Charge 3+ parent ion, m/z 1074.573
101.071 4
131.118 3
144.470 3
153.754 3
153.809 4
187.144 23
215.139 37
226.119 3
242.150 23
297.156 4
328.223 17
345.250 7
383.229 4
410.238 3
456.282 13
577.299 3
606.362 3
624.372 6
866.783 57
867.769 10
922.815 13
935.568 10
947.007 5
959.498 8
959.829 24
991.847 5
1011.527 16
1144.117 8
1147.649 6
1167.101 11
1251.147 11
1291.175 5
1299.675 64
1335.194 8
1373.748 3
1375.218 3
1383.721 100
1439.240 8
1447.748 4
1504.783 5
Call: TIIQPAPPAPVDEPERHPEPDLSAPVPVPR (90%)
PTMs: none
Formula: C145H229N39O44
Calculated mass: 3220.6881 Da
Bonds covered: 12 of 29
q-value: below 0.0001
Protein: Tubulin/FtsZ GTPase (Amuc_0152, B2ULV2)
Location: 355-384
Species: Akkermansia muciniphila
Order not shown by the fragments: T1-I2, P8-A9, P10-D12, P14-H17, P18-E19, P20-D21, L22-R30
Fragment matches:
y9	935.568
y11	1147.649
y13	1373.748
y17++	947.007
y18++	1011.527
y21++	1167.101
y23++	1251.147
y24++	1299.675
y25++	1335.194
y26++	1383.721
y27++	1447.748
b2	215.139
b3	328.223
b4	456.282
b6	624.372
y26-NH3++	1375.218
y27-NH3++	1439.240
b6-H2O	606.362
a2	187.144
QP internal	226.119
IQ internal	242.150
QPA internal	297.156
IQPA internal	410.238
PPAPVD internal	577.299
Imm-Q	101.071

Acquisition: The sample derives from Akkermansia muciniphila ATCC BAA-835. Recorded for this sample: strain: MucT (ATCC BAA-835); material: cells; medium: basal medium; treatment: vehicle control; time: 12 h. Protein digestion was performed with trypsin. The instrument was Orbitrap Exploris 480, and the fragmentation method was HCD.